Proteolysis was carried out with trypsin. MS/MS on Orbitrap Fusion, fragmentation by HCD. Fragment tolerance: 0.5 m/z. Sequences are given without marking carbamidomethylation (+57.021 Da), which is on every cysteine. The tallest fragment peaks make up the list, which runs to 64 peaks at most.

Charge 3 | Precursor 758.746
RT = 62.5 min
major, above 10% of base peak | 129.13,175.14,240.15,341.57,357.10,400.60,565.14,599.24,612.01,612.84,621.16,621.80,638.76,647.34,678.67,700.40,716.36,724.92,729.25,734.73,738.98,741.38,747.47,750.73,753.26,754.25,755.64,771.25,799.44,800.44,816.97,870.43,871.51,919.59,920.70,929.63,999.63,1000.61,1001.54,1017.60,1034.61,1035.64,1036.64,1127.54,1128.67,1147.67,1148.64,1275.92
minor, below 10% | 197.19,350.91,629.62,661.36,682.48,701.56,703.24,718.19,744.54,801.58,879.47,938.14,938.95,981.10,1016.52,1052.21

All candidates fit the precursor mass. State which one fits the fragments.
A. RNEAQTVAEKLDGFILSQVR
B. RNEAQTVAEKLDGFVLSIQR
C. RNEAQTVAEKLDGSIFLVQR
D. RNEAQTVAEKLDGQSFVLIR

Answer: D (RNEAQTVAEKLDGQSFVLIR).

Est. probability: 99%
Fragment annotation:
678.67 b12(2+)
621.16 b11(2+)
999.63 b9
919.59 y8
129.13 a1
612.01 b11-H2O(2+)
1034.61 y9
1147.67 y10
1000.61 b9 M+1
1017.60 y9-NH3
700.40 b6
771.25 b14(2+)
175.14 y1
638.76 y11(2+)
920.70 y8 M+1
870.43 b8
599.24 b5
799.44 b7
647.34 y5
1275.92 y11
1127.54 b10
1128.67 b10 M+1
703.24 y12(2+)
938.14 y17(2+)
350.91 b6(2+)
701.56 b6 M+1